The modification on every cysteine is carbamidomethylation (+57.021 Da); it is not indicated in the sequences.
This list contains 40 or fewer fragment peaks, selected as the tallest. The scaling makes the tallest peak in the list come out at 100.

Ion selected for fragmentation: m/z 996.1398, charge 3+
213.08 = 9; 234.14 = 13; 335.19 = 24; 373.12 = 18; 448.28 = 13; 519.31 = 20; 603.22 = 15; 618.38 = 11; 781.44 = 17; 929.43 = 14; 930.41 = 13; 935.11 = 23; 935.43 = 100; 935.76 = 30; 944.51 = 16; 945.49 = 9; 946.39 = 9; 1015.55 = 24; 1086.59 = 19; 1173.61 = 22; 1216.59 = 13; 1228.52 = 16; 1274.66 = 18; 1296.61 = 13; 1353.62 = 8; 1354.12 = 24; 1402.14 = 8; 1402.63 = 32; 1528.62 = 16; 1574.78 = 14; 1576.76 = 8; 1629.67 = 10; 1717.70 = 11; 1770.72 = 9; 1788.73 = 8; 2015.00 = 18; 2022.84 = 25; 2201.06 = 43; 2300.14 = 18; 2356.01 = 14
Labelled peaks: y9 (1015.55), y3 (335.19), y11 (1173.61), y5 (519.31), y10 (1086.59), y12 (1274.66), internal PN(deam)C (373.12), y7 (781.44), y8 (944.51), internal PN(deam)CMV (603.22), y15 (1574.78), y2 (234.14), y4 (448.28), y6 (618.38)
Match: ALPN(deam)CMVWRPADGNETSAAYYVALTSK
Reliability: 0.35
Alternatives: ALPNCMVWR(cit)PADGNETSAAYYVALTSK - 0.35; ALPNCMVWRPADGN(deam)ETSAAYYVALTSK - 0.20
The site of the modification is ambiguous.
Protein match: Transketolase (SMACR_04018, A0A8S8ZPE7); Protein positions: 492-518

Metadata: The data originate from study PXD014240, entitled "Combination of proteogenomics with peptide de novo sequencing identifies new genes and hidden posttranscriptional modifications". Sample organism: Sordaria macrospora. Recorded for this sample: strain: R19027 (wild type); genotype: wild type; genome: PRJNA391581; material: mycelium; time: 7 days; medium: BMM liquid medium; method: trypsin digestion, pH 8. Peptides were produced with trypsin as the protease.